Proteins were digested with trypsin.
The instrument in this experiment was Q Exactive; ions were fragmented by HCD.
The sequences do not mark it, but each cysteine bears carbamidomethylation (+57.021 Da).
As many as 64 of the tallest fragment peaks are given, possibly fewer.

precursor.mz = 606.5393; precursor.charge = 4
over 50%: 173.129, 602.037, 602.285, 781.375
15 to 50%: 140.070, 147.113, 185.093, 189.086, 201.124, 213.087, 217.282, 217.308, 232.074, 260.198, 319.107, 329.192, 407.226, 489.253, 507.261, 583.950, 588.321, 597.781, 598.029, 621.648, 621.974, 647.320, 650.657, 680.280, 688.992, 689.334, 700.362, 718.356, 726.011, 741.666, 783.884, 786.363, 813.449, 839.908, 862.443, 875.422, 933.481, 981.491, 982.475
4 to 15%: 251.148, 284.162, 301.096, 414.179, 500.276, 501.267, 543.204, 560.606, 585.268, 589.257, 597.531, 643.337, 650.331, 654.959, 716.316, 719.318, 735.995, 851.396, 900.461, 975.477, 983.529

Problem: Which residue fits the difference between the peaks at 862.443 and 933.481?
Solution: Delta = 71.038; match: alanine (A) (residue mass 71.037).

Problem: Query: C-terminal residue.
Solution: The residue is lysine (K).

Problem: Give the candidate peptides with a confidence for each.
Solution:
- QTEDSLANEHDHLASKEEELK (prob. 0.99)

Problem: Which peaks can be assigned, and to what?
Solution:
147.113 y1
213.087 b2-NH3
260.198 y2
500.276 y4-H2O
543.204 b5-H2O
583.950 y15^3
602.037 p-H2O^4
602.285 p-NH3^4
621.648 y16^3
647.320 y5
650.657 y17^3
680.280 b12-H2O^2
688.992 y18^3
718.356 y12^2
839.908 y14^2
862.443 y7
875.422 y15^2
933.481 y8
975.477 y17^2